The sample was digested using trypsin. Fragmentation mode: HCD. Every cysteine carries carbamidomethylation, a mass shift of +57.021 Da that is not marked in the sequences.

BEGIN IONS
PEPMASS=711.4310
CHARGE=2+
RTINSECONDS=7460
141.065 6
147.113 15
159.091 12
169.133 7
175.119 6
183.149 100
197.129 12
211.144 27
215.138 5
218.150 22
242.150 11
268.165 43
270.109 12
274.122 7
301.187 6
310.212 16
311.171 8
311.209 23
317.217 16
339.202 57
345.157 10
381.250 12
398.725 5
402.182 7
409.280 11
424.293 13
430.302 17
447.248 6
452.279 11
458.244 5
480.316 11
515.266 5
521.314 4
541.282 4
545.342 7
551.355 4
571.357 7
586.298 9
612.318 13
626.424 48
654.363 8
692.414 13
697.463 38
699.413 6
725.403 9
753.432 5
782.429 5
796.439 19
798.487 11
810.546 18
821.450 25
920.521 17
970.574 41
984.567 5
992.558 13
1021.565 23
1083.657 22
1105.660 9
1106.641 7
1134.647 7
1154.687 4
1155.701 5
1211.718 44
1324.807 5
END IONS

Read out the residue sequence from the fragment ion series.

Converting the precursor at m/z 711.4310 (2+) to neutral mass gives 1420.847 Da.

The y series goes from the C-terminus, and its starting value is water plus a proton (19.018):
y1 147.113: +128.095 = K
y2 218.150: +71.037 = A
y3 317.217: +99.067 = V
y4 430.302: +113.085 = L/I
y6 626.424: +196.122 = perhaps P + V (order unknown)
y7 697.463: +71.039 = A
y8 810.546: +113.083 = L/I
y9 970.574: +160.028 = C(+57.02)
y10 1083.657: +113.083 = L/I
y11 1154.687: +71.030 = A
y12 1211.718: +57.031 = G
y13 1324.807: +113.089 = L/I
Gap from the last y ion to MH+: 97.05 = P

The b ions, taken from the N-terminus, build up from a proton (1.007):
b2 211.144: +210.137 = perhaps L/I + P (order unknown)
b3 268.165: +57.021 = G
b4 339.202: +71.037 = A
b6 612.318: +273.116 = perhaps C(+57.02) + L/I, or S + W (order unknown)
b7 725.403: +113.085 = L/I
b8 796.439: +71.036 = A
b10 992.558: +196.119 = perhaps P + V (order unknown)

So far the sequence reads PLGALCLA[196.119]LVAK, with masses in place of the unread parts. Read L as L or I.

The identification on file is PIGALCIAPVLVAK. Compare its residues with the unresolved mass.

196.119 Da is PV, whose residues add up to 196.121.
Whole peptide: calculated 1420.848 Da, measured 1420.847.

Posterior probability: 99%
Ion assignments: 147.113: y1, 169.133: internal PV-CO, 183.149: a2, 197.129: internal PV, 211.144: b2, 218.150: y2, 242.150: internal IGA, 268.165: b3, 274.122: internal LC, 310.212: internal PVL, 311.209: a4, 317.217: y3, 339.202: b4, 345.157: internal ALC, 381.250: internal IAPV, 402.182: internal GALC, 409.280: internal PVLV, 430.302: y4, 458.244: internal ALCI, 480.316: internal PVLVA, 612.318: b6, 626.424: y6, 697.463: y7, 725.403: b7, 796.439: b8, 810.546: y8, 970.574: y9, 992.558: b10, 1083.657: y10, 1154.687: y11, 1211.718: y12, 1324.807: y13